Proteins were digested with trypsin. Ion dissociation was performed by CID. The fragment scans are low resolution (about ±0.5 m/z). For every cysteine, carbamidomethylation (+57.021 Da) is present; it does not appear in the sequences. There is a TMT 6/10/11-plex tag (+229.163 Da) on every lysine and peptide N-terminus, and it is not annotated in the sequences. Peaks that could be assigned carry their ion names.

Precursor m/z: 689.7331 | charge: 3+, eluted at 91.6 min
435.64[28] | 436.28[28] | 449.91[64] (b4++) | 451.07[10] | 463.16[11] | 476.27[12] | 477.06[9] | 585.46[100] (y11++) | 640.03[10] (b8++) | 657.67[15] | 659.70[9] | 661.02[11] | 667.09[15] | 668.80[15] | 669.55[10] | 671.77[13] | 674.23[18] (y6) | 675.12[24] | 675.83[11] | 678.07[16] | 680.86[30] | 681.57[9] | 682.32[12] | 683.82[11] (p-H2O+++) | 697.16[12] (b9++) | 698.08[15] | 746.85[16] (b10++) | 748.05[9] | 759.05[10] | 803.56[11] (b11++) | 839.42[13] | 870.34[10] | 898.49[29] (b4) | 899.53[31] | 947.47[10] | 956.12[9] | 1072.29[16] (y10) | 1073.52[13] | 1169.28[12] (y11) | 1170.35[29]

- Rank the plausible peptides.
  KTPLPPGEDVIASER (99%)

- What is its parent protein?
  Trafficking protein particle complex subunit 11 (TRAPPC11, Q7Z392, Homo sapiens), residues 143 to 157 (other genes whose proteins hold it: 1).

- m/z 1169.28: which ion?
  The peak at m/z 1169.28 is y11: the last 11 residues (PPGEDVIASER), charge 1+.